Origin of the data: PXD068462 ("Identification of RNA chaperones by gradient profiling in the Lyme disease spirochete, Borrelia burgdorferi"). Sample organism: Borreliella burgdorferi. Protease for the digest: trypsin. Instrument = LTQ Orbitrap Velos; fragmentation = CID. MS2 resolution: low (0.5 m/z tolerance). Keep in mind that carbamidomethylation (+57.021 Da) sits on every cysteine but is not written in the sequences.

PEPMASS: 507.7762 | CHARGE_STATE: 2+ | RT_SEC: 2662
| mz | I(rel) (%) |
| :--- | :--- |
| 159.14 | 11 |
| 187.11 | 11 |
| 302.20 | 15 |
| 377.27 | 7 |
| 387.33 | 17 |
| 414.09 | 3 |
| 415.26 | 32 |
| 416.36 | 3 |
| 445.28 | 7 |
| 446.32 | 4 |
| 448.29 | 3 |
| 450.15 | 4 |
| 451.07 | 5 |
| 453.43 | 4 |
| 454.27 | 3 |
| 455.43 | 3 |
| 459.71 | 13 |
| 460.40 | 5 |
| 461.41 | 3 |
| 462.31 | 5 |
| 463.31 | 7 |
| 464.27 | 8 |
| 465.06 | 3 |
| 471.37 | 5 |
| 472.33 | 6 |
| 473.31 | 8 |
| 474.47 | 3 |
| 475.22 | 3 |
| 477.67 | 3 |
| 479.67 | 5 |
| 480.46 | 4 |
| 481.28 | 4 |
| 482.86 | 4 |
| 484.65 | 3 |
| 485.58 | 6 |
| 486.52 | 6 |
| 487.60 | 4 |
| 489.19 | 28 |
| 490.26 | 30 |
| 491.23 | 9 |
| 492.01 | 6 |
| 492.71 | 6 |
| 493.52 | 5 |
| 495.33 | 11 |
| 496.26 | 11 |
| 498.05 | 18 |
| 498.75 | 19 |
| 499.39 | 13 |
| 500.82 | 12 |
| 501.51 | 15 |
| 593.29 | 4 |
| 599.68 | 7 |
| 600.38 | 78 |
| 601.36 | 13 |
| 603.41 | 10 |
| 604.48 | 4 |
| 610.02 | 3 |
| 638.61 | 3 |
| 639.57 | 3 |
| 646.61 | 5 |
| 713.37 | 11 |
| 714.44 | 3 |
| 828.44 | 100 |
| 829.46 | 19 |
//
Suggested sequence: SVDIPVQEK (95%)
Modifications: none
Elemental formula: C44H75N11O16
Mass error: -1.5 ppm
Explained intensity: 47%
Protein match: Flagellar motor switch protein FliG (fliG, P52610)
Residues: 276-284
Taxon: Borreliella burgdorferi
Neutral mass: 1013.538 Da
Order not shown by the fragments: S1-V2, P5-K9
Interpreted peaks: {"159.14": "a2", "187.11": "b2", "302.20": "b3", "415.26": "b4", "416.36": "b4 M+1", "498.75": "p-H2O(2+)", "593.29": "b6-H2O", "600.38": "y5", "601.36": "y5 M+1", "713.37": "y6", "714.44": "y6 M+1", "828.44": "y7", "829.46": "y7 M+1"}